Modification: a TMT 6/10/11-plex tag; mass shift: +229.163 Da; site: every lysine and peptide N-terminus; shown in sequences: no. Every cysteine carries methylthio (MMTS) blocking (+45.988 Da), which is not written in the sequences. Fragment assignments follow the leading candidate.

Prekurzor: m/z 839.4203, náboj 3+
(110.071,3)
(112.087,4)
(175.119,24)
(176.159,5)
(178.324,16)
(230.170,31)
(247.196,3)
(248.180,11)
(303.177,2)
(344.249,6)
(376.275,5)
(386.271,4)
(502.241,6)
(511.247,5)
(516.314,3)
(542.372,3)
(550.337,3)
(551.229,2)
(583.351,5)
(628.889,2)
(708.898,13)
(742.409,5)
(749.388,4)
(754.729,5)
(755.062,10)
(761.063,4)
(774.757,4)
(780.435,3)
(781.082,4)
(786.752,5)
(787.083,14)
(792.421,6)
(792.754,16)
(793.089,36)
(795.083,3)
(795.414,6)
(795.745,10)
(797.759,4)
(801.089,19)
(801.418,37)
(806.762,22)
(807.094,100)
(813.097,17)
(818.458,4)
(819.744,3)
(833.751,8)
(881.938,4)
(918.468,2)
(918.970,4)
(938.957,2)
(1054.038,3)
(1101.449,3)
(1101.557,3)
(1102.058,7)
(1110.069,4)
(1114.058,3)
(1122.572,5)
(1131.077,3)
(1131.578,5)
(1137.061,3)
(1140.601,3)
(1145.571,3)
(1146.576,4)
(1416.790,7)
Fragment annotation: whole tag 230.170; y1 175.119; precursor-H3PO4+++ 806.762; y10++ 708.898; precursor-NH3+++ 833.751; y10 1416.790; y6 742.409; b1 386.271; R-NH3 immonium 112.087; y13-H3PO4++ 881.938; y4 516.314; b2 542.372; y7++ 550.337; y14-H3PO4++ 938.957
Ranked matches:
* RRNT(ph)CNSTEKPEELVR (confidence 75%)
* RRNTCNS(ph)TEKPEELVR (confidence 10%)
* RRNTCNST(ph)EKPEELVR (confidence 10%)
The doubt is over which residue is modified.
Organism: Mus musculus
Observed mass: 2515.239 Da

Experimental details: The sample originates from Mus musculus. The proteins were cleaved with trypsin. Data were collected on Orbitrap Fusion Lumos.